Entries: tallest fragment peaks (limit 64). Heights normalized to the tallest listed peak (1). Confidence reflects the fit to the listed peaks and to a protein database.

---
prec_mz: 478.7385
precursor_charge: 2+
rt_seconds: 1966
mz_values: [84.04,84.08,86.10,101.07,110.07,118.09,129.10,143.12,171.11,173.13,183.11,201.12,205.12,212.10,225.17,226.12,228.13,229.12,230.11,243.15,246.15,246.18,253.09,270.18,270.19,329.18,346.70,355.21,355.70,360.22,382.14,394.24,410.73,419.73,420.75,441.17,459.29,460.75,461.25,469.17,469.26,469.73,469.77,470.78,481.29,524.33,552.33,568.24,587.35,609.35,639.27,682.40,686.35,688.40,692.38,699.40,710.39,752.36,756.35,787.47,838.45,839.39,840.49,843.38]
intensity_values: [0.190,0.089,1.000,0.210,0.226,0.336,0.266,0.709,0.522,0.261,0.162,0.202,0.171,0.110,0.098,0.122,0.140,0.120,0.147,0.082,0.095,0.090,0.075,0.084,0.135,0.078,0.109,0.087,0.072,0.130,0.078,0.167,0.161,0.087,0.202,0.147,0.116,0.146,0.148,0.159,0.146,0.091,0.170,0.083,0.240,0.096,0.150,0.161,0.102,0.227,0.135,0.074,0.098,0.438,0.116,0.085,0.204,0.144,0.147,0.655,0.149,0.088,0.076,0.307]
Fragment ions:
- 118.09: y1 +V
- 205.12: y2 +S
- 756.35: y7
- 843.38: y8 +S
- 201.12: b2 +IS
- 752.36: b7
- 839.39: b8 +S
- 183.11: b2-H2O
- 173.13: a2
- 469.73: prec-H2O++
- 382.14: int EDH
- 469.17: int SEDH
- 84.04: imm(E-H2O)
- 86.10: imm(L/I)
- 110.07: imm(H)
Peptide: ISEDHVASV [95%]
PTMs: none | Calculated mass: 955.4611 Da | Bonds covered: 4 of 8 | Source protein: Echinoderm microtubule-associated protein-like 4 (EML4, Q9HC35) | Location: 54-62 | Order not shown by the fragments: E3-A7
Likely also present: AVVTQVNKV [z=2] - b2 171.11, y2 246.18, b3 270.18, y3 360.22, y4 459.29, y5 587.35, y6 688.40, y7 787.47, b8 840.49

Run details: The sample derives from Homo sapiens. Conditions of this sample: run type: fraction series; strain: SK-N-MC expressing HLA-A*02:01; material: cells; health: Ewing sarcoma; treatment: interferon gamma; dose: 100 IU/mL; time: 24 h; extract: HLA class I peptides (bb7.2 immunoprecipitation); fraction: 1. Keep in mind that nobody digested this sample with a protease before measuring it. Mass spectrometer: Orbitrap Fusion. Fragmentation method: HCD.